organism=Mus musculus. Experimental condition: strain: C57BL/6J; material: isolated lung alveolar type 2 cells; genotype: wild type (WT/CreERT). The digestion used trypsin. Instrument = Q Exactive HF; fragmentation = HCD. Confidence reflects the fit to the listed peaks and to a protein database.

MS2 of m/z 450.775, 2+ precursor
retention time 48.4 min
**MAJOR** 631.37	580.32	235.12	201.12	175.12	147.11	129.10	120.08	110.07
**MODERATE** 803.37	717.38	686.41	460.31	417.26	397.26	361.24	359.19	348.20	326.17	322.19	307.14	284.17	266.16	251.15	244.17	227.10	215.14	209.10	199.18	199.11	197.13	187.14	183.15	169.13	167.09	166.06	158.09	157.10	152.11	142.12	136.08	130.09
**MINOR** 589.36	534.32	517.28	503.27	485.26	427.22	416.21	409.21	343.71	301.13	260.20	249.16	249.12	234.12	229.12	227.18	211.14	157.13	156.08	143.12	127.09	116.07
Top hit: LTPEVTLK
ID confidence: 90%
PTMs: none | Elemental formula: C41H73N9O13 | Monoisotopic mass: 899.5328 Da | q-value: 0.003 | Source protein: Coiled-coil domain-containing protein 17 (Ccdc17, Q8CE13) | Location: 38-45 | Measured neutral mass: 899.535 Da
Annotation: {"y1-H2O+": 129.10, "y1-NH3+": 130.09, "y1+": 147.11, "a2+": 187.14, "b2-H2O+": 197.13, "b2+": 215.14, "y2+": 260.20, "y6++": 343.71, "y3+": 361.24, "y4+": 460.31, "y5+": 589.36, "y6+": 686.41}